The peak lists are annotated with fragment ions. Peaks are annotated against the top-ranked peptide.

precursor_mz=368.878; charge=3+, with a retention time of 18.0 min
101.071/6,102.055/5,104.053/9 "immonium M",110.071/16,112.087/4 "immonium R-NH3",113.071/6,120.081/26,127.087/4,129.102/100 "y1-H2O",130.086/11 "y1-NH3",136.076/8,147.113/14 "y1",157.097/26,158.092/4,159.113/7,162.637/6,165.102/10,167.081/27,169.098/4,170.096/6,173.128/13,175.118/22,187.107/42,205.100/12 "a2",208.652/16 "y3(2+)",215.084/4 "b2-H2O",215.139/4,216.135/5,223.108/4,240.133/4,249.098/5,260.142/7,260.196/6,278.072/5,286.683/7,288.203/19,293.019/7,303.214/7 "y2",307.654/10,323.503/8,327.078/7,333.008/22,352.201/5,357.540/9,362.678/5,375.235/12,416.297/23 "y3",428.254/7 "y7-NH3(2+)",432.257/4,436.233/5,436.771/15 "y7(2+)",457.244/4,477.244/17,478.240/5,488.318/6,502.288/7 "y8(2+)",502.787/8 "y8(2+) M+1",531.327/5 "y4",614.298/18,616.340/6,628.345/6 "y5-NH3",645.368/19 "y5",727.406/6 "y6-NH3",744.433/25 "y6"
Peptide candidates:
* TMKVNDLRK (confident)
Theoretical neutral mass: 1103.6121 Da
Explained intensity: 40%
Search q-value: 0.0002
Source protein: Cell division cycle and apoptosis regulator protein 1 (CCAR1, Q8IX12)
Position in protein: 638-646
Order not shown by the fragments: none

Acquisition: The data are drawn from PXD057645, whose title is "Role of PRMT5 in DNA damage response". Material from Homo sapiens was analysed. The study examines PRMT5, a symmetric arginine dimethyltransferase, and its interacting nuclear and mitochondrial proteins in human cells, and evaluates arginine methylation of these partners. Proteins were cut into peptides with trypsin. Acquired on Orbitrap Exploris 240 with HCD.